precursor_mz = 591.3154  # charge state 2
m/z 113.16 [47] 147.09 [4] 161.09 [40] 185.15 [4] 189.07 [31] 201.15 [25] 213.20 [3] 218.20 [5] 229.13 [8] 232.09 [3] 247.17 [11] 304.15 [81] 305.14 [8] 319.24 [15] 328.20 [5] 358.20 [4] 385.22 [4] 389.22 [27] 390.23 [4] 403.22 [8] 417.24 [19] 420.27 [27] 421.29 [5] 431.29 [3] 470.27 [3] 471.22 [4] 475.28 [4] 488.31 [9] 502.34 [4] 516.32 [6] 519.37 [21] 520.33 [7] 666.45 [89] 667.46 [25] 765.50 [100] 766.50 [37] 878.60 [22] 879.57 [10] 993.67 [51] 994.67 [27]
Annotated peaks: {"147.09": "y1+", "218.20": "y2+", "319.24": "y3+", "420.27": "y4+", "519.37": "y5+", "666.45": "y6+", "765.50": "y7+", "878.60": "y8+", "993.67": "y9+", "189.07": "b2+", "304.15": "b3+", "417.24": "b4+", "516.32": "b5+", "201.15": "y2-NH3+", "403.22": "y4-NH3+", "502.34": "y5-NH3+", "161.09": "a2+", "389.22": "a4+", "488.31": "a5+ or y9-H2O++", "421.29": "y4+ 13C", "520.33": "y5+ 13C", "667.46": "y6+ 13C", "766.50": "y7+ 13C", "879.57": "y8+ 13C", "994.67": "y9+ 13C"}
Plausible peptides: {"GMDIVFVTTAK": "confident"}
Mods: none
Formula: C53H88N12O16S
Calculated mass: 1180.6162 Da
Precursor error: +0.0 ppm
Intensity explained: 86%
Measured neutral mass: 1180.616 Da
Order not fixed by the main ion series: G1-M2

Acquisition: Sample details: organism: Ruminiclostridium cellulolyticum + Desulfovibrio vulgaris + Methanospirillum hungatei + Methanosaeta concilii; strain: H10 + Hildenborough + JF-1 + GP6; material: cells (quad-culture cell pellet); medium: modified VM medium with 10 g/L cellulose. Digestion: trypsin. Fragmentation: HCD; instrument: LTQ Orbitrap Elite. Fragments were measured at unit resolution, so match them within 0.5 m/z.